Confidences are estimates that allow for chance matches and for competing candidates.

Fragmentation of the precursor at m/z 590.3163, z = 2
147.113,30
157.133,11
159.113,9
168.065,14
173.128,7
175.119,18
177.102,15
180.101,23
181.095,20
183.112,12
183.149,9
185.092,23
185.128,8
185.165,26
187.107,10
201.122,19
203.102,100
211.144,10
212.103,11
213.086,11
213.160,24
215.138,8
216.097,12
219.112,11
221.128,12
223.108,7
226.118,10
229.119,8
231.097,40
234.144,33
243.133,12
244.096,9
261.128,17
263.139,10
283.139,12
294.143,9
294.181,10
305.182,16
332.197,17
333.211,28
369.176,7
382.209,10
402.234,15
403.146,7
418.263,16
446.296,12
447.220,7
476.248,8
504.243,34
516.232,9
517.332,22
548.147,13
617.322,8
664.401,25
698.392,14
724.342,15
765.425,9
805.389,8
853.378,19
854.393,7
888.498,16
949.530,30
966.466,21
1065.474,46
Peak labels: 147.113 y1, 203.102 a2, 213.086 b2-H2O, 231.097 b2, 234.144 y2, 332.197 int. IFA, 333.211 y3, 403.146 b4, 446.296 y4, 447.220 int. DIFA, 516.232 b5, 517.332 y5, 664.401 y6, 949.530 y9
Peptide matches: {"TEGDIFAIVSK": "99%"}
Modifications: none
Calculated mass: 1178.6183 Da
Mass error: -0.2 ppm
Bond coverage: 8 of 10
Source protein: Activating signal cointegrator 1 complex subunit 3 (ASCC3, Q8N3C0)
Measured neutral mass: 1178.618 Da
Residues whose order the peaks leave open: T1-E2, G3-D4

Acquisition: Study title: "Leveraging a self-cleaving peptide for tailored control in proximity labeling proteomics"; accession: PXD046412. The sample was prepared from Homo sapiens. The proteins underwent trypsin digestion. Instrument | Q Exactive HF. Fragments with a clear isotope pattern were recalculated as singly charged ions.